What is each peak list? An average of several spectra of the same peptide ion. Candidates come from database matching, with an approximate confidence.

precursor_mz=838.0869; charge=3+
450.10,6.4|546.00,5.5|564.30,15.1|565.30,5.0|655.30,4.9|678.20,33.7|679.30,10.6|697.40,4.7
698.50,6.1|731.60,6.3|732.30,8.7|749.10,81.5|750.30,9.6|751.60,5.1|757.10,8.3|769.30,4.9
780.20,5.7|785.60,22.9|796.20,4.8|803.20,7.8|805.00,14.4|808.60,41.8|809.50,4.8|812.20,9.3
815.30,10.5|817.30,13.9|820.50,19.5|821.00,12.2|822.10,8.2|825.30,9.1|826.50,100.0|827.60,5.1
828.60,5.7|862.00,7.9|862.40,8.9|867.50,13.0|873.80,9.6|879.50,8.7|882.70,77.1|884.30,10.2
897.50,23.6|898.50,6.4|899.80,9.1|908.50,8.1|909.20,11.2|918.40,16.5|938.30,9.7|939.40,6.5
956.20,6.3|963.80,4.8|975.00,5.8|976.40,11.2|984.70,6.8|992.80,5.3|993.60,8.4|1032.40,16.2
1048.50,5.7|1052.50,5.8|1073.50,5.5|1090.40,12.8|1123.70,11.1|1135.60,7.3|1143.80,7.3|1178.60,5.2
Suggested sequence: ILTAQGLEAPDSLLNNIANNC(cam)DR, 99%
Formula: C104H174N32O38S
From protein: Replication factor C subunit 5 (rfc5, O94697)
Residues: 198-220
Taxon: Schizosaccharomyces pombe
Order not shown by the fragments: I1-Q5, G6-L7, E8-A9, P10-L13, C21-R23
Peak annotations: [(450.10, "y3"), (564.30, "y4"), (565.30, "y4 M+1"), (655.30, "b13++"), (678.20, "y5"), (679.30, "y5 M+1"), (697.40, "b7"), (749.10, "y6"), (808.60, "y14++"), (862.40, "y7"), (879.50, "b9-H2O"), (882.70, "b17++"), (897.50, "b9"), (898.50, "b9 M+1"), (908.50, "y16++"), (909.20, "b18-H2O++"), (975.00, "b19++"), (976.40, "y8"), (993.60, "y18++"), (1048.50, "y19-H2O++"), (1073.50, "y9-NH3"), (1090.40, "y9"), (1178.60, "b12-H2O")]

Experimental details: The specimen is from Schizosaccharomyces pombe. Fragment ions were generated by CID. Fragment masses are of low resolution, good to about 0.5 m/z.